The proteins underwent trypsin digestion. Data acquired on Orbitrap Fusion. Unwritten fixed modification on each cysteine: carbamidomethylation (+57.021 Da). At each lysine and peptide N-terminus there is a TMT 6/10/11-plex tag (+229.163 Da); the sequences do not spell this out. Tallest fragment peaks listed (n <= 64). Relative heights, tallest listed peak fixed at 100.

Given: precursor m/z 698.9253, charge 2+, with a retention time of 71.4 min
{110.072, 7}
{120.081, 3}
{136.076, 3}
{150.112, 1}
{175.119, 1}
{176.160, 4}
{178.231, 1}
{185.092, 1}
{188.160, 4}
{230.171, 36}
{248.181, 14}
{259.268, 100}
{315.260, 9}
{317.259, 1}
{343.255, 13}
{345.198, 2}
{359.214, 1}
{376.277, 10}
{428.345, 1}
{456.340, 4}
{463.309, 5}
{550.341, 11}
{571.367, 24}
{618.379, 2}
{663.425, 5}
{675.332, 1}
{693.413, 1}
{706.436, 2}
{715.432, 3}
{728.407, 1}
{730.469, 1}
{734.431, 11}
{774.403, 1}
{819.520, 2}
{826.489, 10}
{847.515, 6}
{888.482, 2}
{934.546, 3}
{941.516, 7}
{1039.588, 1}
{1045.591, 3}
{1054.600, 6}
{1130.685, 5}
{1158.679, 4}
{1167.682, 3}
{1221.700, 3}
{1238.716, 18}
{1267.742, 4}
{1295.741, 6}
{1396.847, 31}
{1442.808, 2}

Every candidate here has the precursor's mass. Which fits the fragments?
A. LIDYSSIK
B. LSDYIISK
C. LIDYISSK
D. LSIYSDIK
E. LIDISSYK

Answer: C
Matched b and y ions by option: 9 for A, 5 for B, 13 for C, 4 for D and 7 for E.

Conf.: very high, 99%
What each peak is:
230.17 → intact tag
1396.85 → precursor
571.37 → b3
343.26 → b1
550.34 → y3
734.43 → b4
826.49 → y5
376.28 → y1
315.26 → a1
941.52 → y6
1054.60 → y7
847.52 → b5
663.43 → y4
463.31 → y2
456.34 → b2
136.08 → immonium Y
934.55 → b6
706.44 → a4
819.52 → a5
428.35 → a2